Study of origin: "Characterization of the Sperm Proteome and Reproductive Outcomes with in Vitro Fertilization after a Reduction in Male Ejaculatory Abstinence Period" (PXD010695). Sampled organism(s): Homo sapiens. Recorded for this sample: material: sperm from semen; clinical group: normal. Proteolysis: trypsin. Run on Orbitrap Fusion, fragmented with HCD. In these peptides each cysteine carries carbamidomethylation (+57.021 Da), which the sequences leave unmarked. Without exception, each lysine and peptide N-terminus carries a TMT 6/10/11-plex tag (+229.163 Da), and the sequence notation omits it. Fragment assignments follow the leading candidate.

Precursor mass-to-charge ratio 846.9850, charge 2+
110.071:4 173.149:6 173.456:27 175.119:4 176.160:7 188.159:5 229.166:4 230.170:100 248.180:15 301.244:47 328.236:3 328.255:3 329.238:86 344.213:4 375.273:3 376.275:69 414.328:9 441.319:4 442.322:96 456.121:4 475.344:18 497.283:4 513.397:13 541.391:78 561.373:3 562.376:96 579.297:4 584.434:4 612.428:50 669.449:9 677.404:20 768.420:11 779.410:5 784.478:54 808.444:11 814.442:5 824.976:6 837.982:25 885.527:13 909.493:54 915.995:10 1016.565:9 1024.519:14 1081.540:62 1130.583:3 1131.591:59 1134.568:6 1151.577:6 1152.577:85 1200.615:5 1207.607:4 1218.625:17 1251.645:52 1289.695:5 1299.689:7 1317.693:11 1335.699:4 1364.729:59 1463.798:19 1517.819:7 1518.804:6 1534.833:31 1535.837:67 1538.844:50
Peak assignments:
m/z 376.275: y1
m/z 475.344: y2
m/z 562.376: y3
m/z 677.404: y4
m/z 808.444: y5
m/z 909.493: y6
m/z 1024.519: y7
m/z 1081.540: y8
m/z 1152.577: y9
m/z 1251.645: y10
m/z 1364.729: y11
m/z 329.238: b1
m/z 442.322: b2
m/z 541.391: b3
m/z 612.428: b4
m/z 669.449: b5
m/z 784.478: b6
m/z 885.527: b7
m/z 1016.565: b8
m/z 1131.591: b9
m/z 1218.625: b10
m/z 1317.693: b11
m/z 1134.568: y9-H2O
m/z 1200.615: b10-H2O
m/z 1299.689: b11-H2O
m/z 301.244: a1
m/z 414.328: a2
m/z 513.397: a3
m/z 584.434: a4
m/z 1289.695: a11
m/z 837.982: precursor-H2O++
m/z 230.170: tag ion
Candidates, best first:
  VLVAGDTMDSVK, almost certain
Mods: only the fixed ones
Molecular formula: C68[13C]8H131N15[15N]2O23S
Monoisotopic mass: 1691.9534 Da
Precursor mass error: +1.2 ppm
Matched intensity: 79%
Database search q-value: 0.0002
Source protein: AP-2 complex subunit alpha-2 (AP2A2, O94973)
Species: Homo sapiens
Precursor neutral mass: 1691.955 Da